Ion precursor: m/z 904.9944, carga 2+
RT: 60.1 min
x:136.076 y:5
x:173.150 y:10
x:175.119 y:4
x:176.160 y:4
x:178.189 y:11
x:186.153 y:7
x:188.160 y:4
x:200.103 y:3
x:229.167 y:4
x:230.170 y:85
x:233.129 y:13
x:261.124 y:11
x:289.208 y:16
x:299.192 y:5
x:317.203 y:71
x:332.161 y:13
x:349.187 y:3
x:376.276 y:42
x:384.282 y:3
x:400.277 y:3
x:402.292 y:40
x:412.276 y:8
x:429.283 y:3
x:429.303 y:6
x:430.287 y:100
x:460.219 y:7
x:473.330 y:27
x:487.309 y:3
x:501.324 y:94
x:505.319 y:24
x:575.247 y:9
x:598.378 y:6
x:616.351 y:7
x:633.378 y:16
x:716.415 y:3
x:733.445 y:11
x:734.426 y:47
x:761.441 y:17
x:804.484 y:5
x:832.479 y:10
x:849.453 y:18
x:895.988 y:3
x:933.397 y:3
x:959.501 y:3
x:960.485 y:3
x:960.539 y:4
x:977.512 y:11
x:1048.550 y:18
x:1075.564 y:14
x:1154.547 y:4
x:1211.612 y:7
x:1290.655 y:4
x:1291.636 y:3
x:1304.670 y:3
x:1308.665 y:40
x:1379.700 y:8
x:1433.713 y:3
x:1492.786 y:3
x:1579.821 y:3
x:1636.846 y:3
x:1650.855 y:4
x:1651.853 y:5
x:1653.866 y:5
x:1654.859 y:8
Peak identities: y1 = 376.276 | y2 = 505.319 | y3 = 633.378 | y4 = 734.426 | y5 = 849.453 | y6 = 977.512 | y7 = 1048.550 | y8 = 1211.612 | y9 = 1308.665 | y10 = 1379.700 | y11 = 1492.786 | b1 = 317.203 | b2 = 430.287 | b3 = 501.324 | b4 = 598.378 | b5 = 761.441 | b6 = 832.479 | b7 = 960.539 | b8 = 1075.564 | b10 = 1304.670 | b11 = 1433.713 | y2-H2O = 487.309 | y3-NH3 = 616.351 | y4-H2O = 716.415 | y6-H2O = 959.501 | y6-NH3 = 960.485 | y9-H2O = 1290.655 | y9-NH3 = 1291.636 | b2-H2O = 412.276 | a1 = 289.208 | a2 = 402.292 | a3 = 473.330 | a5 = 733.445 | a6 = 804.484 | precursor-H2O++ = 895.988 | int(AQ) = 200.103 | int(PY-CO) = 233.129 | int(PY) = 261.124 | int(APY) = 332.161 | int(PYAQ) = 460.219 | int(PYAQD) = 575.247 | imm Y = 136.076 | tag ion = 230.170
Peptide call: (tmt)-SLAPYAQDTQEK(tmt)
Match confidence: 99%
Next best: none
PTMs: a TMT 6/10/11-plex tag on the N-terminus and a TMT 6/10/11-plex tag on K12
Monoisotopic mass: 1807.9722 Da
Precursor mass error: +1.1 ppm
Matched intensity: 89%
Bond coverage: 11 of 11
Protein: Apolipoprotein A-IV (APOA4, P06727)
Residues: 222-233
Precursor neutral mass: 1807.974 Da

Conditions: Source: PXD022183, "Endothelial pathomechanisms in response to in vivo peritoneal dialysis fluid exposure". Sample from Homo sapiens. Digestion of the proteins employed trypsin. Precursors were fragmented using HCD; instrument: Q Exactive.